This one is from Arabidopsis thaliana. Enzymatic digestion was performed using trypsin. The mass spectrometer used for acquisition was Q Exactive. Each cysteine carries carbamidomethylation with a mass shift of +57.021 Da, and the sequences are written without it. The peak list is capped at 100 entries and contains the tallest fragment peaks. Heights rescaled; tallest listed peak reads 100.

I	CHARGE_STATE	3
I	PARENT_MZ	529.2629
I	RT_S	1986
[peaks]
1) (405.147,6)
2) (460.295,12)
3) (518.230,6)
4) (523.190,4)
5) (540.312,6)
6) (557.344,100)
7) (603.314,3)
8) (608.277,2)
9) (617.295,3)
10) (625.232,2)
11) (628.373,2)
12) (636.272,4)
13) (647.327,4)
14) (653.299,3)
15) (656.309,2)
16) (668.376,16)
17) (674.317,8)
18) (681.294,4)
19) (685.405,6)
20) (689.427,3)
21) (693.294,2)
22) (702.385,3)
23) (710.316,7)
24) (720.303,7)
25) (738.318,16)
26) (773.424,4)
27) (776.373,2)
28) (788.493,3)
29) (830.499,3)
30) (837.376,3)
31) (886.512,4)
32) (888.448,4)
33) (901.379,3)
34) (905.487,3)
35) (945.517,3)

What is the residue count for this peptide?
Residues: 14.

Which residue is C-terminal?
That is arginine (R).

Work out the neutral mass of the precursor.
1584.767 Da, i.e. (m/z − 1.00728) × 3.

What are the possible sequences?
{"AGEM(+15.99)LYGYQPLATR": 0.99}

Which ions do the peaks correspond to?
- y5, 557.344
- y6-NH3, 668.376
- b7, 738.318
- y4, 460.295
- b7-CH4SO, 674.317
- b7-H2O, 720.303
- y6, 685.405
- b5, 518.230
- b4, 405.147
- y5-NH3, 540.312
- b6, 681.294
- b6-CH4SO, 617.295
- b8, 901.379
- y8, 905.487
- a6, 653.299

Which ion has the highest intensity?
At m/z 557.344: y5, corresponding to the last 5 residues (PLATR), charge 1+.

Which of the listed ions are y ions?
y4, y5, y6 and y8.

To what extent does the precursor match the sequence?
theoretical_mz=529.2608; error=+3.9 ppm.